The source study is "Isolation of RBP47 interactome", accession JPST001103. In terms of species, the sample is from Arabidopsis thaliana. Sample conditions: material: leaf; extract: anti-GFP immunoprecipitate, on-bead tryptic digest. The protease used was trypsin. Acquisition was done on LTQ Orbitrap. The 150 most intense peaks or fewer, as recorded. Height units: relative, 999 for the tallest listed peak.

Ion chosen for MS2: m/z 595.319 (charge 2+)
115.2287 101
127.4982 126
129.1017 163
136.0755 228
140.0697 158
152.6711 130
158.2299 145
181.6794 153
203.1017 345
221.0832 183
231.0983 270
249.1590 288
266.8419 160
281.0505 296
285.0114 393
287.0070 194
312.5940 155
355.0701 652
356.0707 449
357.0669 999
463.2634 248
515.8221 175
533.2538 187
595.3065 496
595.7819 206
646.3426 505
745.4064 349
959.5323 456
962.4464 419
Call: TETLVLEGEAK
Probability: 90%
Also possible: none close
Modifications: none; Calculated mass: 1188.6238 Da; Cleavages seen: 4 of 10; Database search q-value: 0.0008; Observed mass: 1188.623 Da; Stretches of unproven order: T1-E2, T3-L4, E7-K11
Peak assignments: 646.3426 (y6) | 959.5323 (y9) | 745.4064 (y7) | 203.1017 (a2) | 231.0983 (b2) | 533.2538 (y5) | 129.1017 (y1-H2O)